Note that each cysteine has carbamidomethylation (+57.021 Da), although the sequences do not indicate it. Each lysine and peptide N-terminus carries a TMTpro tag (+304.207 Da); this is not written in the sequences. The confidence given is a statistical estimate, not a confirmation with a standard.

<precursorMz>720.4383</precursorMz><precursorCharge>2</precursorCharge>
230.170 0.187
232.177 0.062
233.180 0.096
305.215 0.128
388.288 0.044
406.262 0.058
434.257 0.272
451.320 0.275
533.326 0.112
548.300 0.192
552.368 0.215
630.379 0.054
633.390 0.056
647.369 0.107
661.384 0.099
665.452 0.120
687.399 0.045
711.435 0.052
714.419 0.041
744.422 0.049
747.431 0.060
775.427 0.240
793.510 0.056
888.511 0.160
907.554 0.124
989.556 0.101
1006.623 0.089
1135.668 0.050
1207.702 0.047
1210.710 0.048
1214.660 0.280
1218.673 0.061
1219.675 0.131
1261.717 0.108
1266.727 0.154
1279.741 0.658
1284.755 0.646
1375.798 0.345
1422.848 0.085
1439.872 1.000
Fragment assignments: whole tag 305.215, a1 406.262, b1 434.257, y1 451.320, b2 533.326, y2 552.368, b3 647.369, y3 665.452, p-H2O++ 711.435, a4 747.431, b4 775.427, y4 793.510, b5 888.511, y5 907.554, b6 989.556, y6 1006.623, p 1439.872
Peptide matches:
1. EVNQLTK | 99%
Modified residues: only the fixed ones
Calculated monoisotopic mass: 1438.8641 Da
Matched intensity: 47%
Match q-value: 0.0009
Source protein: Tetratricopeptide repeat protein 38 (TTC38, A0A9F5MZ40)
Position in protein: 311-317
Organism: Python bivittatus
Order not shown by the fragments: none

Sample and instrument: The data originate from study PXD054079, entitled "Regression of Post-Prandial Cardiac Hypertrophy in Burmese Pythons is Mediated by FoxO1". The sample was prepared from Python bivittatus. Experimental condition: material: heart ventricle tissue; mixed: pooled feeding timepoints (TMT multiplex). Cleavage enzyme: trypsin. Instrument used: Q Exactive HF-X. The software merged each recognised isotope cluster into one peak at charge 1.